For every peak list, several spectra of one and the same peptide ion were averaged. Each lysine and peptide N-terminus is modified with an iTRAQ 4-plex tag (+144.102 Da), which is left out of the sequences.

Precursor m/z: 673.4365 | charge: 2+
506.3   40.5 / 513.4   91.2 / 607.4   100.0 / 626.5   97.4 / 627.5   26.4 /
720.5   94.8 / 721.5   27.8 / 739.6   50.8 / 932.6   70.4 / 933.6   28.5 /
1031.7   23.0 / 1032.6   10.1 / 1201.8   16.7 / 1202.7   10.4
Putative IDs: {"GIVVLITSQK": 0.99}
Mods: only the fixed ones
Chemical formula: C56[13C]6H112N14[15N]2O16
Calculated monoisotopic mass: 1344.8584 Da
Intensity explained: 96%
Backbone bonds with an ion: 6 of 9
Protein's organism: Arabidopsis thaliana
Stretches of unproven order: G1-I2, S8-K10
What each peak is: 506.3 = y3, 513.4 = b4, 607.4 = y4, 626.5 = b5, 627.5 = b5 iso1, 720.5 = y5, 721.5 = y5 iso1, 739.6 = b6, 932.6 = y7, 933.6 = y7 iso1, 1031.7 = y8, 1032.6 = y8 iso1

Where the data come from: Material from Arabidopsis thaliana was analysed. Which fragmentation method? CID. MS2 resolution: low (0.5 m/z tolerance).